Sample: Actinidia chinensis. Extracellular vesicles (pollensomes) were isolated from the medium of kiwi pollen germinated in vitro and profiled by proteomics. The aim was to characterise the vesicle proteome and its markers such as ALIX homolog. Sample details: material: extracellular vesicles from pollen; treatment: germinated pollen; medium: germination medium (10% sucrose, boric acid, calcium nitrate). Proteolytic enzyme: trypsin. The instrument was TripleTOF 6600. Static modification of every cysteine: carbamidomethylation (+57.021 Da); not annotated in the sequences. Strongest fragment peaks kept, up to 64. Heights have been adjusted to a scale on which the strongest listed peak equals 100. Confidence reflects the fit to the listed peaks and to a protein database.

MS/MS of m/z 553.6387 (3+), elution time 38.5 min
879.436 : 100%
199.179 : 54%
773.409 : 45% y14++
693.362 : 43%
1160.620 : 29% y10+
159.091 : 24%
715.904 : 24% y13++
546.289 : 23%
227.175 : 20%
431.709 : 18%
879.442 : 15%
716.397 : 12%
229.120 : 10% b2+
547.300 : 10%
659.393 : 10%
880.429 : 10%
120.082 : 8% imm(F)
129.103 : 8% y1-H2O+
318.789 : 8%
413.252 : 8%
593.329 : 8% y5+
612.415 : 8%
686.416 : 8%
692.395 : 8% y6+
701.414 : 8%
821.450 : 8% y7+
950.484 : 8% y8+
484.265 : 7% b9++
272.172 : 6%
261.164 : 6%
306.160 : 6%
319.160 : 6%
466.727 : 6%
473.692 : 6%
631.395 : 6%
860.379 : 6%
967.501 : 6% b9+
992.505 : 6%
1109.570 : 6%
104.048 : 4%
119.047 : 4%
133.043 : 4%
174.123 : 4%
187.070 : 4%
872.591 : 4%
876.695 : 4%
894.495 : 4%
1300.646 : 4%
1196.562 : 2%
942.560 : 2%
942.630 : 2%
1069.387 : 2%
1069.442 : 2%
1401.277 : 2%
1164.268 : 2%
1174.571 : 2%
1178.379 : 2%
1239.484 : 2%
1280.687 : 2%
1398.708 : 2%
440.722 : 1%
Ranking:
1. IDAAKPIEEVFEAVK (99%)
PTMs: none
Mass error: +1.0 ppm
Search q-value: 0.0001
Measured neutral mass: 1657.894 Da
Order taken from the database: A3-K5, P6-I7, F11-K15